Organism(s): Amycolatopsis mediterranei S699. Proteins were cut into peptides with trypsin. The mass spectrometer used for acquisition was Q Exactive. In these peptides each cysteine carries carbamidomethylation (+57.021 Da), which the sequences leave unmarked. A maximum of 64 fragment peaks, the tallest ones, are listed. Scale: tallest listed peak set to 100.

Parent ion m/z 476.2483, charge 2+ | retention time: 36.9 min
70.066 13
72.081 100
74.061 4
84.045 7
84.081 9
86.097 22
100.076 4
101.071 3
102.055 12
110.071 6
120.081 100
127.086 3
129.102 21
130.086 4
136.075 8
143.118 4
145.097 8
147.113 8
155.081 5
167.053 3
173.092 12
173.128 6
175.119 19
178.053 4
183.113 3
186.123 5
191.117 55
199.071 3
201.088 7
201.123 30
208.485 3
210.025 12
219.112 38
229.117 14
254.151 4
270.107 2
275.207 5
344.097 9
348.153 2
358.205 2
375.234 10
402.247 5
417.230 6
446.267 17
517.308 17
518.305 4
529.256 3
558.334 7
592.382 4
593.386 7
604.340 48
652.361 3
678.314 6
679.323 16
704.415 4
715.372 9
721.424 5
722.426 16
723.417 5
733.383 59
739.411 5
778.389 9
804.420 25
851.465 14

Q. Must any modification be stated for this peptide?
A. No modification to report.

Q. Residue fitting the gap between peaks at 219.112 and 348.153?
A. Difference 129.041, in line with glutamate (E) (residue mass 129.043).

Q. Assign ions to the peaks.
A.
- y1, 175.12
- y3, 375.23
- y4, 446.27
- y5, 517.31
- y6, 604.34
- y7, 733.38
- y8, 804.42
- b2, 219.11
- b3, 348.15
- y3-NH3, 358.21
- y7-H2O, 715.37
- a2, 191.12
- internal AE-CO, 173.09
- internal SL-CO, 173.13
- internal SL-H2O, 183.11
- internal AE, 201.09
- internal SL, 201.12
- imm. E-H2O, 84.05
- imm. L/I, 86.10
- imm. E, 102.06
- imm. F, 120.08

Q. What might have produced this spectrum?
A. FAESAASLR
Confidence: confident, 99%

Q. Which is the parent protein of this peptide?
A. Non-ribosomal peptide synthetase (RAM_32020, A0A9R0P1Z2), residues 754 to 762.

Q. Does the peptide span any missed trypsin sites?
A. The peptide contains none.

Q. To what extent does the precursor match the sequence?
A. Against the calculated m/z of 476.2483, the error is -0.1 ppm.

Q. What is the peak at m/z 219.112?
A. The identity of the m/z 219.112 peak is b2: the first 2 residues (FA), charge 1+.